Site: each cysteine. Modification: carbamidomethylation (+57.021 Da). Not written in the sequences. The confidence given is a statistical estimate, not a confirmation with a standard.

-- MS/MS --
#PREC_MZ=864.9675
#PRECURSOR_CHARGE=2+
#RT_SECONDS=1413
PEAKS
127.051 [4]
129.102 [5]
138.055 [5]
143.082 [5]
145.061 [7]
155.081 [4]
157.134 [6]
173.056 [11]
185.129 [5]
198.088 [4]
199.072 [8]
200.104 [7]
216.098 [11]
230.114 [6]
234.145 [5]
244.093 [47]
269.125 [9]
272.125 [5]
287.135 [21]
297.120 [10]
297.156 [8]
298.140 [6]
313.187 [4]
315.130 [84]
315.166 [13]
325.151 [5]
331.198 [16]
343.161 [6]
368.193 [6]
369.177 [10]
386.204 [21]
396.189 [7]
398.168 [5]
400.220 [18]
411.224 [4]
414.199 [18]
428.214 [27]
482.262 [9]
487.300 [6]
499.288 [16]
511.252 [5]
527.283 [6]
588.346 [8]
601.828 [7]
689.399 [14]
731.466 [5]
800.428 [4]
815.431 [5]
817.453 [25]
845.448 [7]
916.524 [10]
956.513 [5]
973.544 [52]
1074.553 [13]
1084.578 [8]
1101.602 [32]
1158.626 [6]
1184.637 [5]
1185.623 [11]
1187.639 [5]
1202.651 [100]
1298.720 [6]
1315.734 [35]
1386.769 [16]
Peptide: VN[Deamidated]GAAITQGVQTTRPSK (confidence 0.98)
Mods: deamidation on N2; Formula: C72H125N23O26; Error: +2.2 ppm; Backbone bonds with an ion: 14 of 16; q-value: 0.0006; Source protein: Immmunoglobulin lambda light chain variable region (IGL, A0A0A1E487); Species: Equus caballus; Stretches of unproven order: N2-G3, S16-K17
Peak identities: 234.145 [y2]; 331.198 [y3]; 487.300 [y4]; 588.346 [y5]; 689.399 [y6]; 817.453 [y7]; 916.524 [y8]; 973.544 [y9]; 1101.602 [y10]; 1202.651 [y11]; 601.828 [y11++]; 1315.734 [y12]; 1386.769 [y13]; 815.431 [y16++]; 272.125 [b3]; 343.161 [b4]; 414.199 [b5]; 527.283 [b6]; 129.102 [y1-H2O]; 313.187 [y3-H2O]; 800.428 [y7-NH3]; 956.513 [y9-NH3]; 1084.578 [y10-NH3]; 1184.637 [y11-H2O]; 1185.623 [y11-NH3]; 325.151 [b4-H2O]; 396.189 [b5-H2O]; 315.166 [a4]; 386.204 [a5]; 499.288 [a6]; 143.082 [int AA]; 145.061 [int N[Deamidated]G-CO]; 157.134 [int AI-CO]; 173.056 [int N[Deamidated]G]; 185.129 [int AI]; 200.104 [int GAA]; 230.114 [int TQ]; 244.093 [int N[Deamidated]GA]; 269.125 [int TQG-H2O]; 287.135 [int TQG]; 315.130 [int N[Deamidated]GAA]; 400.220 [int ITQG]

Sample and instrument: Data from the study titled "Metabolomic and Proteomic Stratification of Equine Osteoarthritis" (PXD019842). The biological material was derived from Equus caballus. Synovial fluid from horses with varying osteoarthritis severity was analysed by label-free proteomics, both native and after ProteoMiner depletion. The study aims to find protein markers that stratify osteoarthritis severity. The sample: material: synovial fluid; extract: native (no depletion). Cleaved with trypsin. The mass spectrometer used for acquisition was Q Exactive.